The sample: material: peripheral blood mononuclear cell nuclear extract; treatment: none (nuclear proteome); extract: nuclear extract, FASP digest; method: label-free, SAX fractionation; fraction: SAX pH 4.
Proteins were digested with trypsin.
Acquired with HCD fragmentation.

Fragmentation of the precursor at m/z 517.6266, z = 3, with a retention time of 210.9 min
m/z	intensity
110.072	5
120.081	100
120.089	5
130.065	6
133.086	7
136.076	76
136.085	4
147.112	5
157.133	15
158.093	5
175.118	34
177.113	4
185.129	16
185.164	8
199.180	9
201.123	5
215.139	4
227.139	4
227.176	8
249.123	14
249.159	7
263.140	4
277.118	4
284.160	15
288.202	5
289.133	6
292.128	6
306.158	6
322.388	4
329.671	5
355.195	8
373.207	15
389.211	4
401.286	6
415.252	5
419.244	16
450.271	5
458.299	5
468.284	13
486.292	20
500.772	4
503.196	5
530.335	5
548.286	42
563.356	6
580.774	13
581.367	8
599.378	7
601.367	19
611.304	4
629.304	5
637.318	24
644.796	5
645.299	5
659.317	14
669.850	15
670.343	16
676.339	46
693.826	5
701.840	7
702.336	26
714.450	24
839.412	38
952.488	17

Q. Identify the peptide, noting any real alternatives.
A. IASTLLLYQELMR, probability 99%

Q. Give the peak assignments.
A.
mz,ion
136.076,Imm-Y
676.339,y5
548.286,y4
839.412,y6
175.118,y1
486.292,b5
952.488,y7
419.244,y3
185.129,b2
373.207,b4
157.133,a2
659.317,y5-NH3
468.284,b5-H2O
199.180,int(LL-CO)
355.195,b4-H2O
581.367,b6-H2O
227.176,int(LL)
599.378,b6
306.158,y2
292.128,int(YQ)
289.133,y2-NH3
158.093,y1-NH3
458.299,a5
329.671,y5-H2O++
415.252,int(STLL)
215.139,int(TL)